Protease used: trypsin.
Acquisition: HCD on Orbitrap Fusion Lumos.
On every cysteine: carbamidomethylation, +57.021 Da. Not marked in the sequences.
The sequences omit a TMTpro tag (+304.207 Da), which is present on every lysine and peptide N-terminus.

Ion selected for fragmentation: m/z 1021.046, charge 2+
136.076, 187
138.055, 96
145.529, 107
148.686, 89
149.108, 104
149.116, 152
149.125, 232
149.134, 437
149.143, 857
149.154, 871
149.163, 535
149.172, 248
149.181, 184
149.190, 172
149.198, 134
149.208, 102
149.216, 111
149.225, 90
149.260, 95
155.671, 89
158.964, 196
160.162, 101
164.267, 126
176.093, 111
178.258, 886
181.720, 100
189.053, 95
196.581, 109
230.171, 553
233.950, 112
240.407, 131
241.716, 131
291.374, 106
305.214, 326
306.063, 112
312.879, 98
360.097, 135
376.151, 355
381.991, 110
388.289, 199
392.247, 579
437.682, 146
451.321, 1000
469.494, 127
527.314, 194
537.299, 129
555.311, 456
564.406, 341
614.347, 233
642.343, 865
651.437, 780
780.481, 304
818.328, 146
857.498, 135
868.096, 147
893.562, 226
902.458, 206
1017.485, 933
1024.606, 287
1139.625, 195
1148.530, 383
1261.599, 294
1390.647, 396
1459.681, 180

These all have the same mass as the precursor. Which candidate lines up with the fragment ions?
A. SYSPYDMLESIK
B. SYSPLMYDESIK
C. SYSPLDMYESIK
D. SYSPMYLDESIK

Answer: A

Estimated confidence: 99%
Interpreted peaks:
y1 +K 451.321
y2 +I 564.406
y3 +S 651.437
y4 +E 780.481
y5 +L 893.562
y6 +M 1024.606
y7 +D 1139.625
b1 +S 392.247
b2 +Y 555.311
b3 +S 642.343
b5 +PY 902.458
b6 +D 1017.485
b7 +M 1148.530
b8 +L 1261.599
b9 +E 1390.647
b2-H2O 537.299
b10-H2O 1459.681
a2 527.314
a3 614.347
int PYD 376.151
imm(Y) 136.076
intact tag 305.214